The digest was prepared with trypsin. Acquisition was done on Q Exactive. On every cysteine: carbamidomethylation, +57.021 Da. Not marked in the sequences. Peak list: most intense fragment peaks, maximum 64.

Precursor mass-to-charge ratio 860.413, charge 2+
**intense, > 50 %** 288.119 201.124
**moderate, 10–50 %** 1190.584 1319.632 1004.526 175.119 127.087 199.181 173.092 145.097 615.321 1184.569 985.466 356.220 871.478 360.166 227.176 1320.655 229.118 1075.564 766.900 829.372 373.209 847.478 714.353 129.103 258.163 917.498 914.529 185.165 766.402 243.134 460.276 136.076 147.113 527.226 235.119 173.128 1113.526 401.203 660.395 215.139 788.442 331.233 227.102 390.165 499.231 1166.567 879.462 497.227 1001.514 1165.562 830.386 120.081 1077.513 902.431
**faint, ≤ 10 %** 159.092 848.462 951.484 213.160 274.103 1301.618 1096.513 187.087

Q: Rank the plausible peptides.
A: TADIEDASEQSLEALK
Conf.: strong

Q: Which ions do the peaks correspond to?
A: {"147.113": "y1", "331.233": "y3", "460.276": "y4", "660.395": "y6", "917.498": "y8", "1004.526": "y9", "1075.564": "y10", "1190.584": "y11", "1319.632": "y12", "173.092": "b2", "288.119": "b3", "401.203": "b4", "129.103": "y1-H2O", "1301.618": "y12-H2O", "145.097": "a2", "373.209": "a4", "274.103": "int(DAS)"}

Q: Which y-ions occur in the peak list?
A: y1, y3, y4, y6, y8, y9, y10, y11 and y12.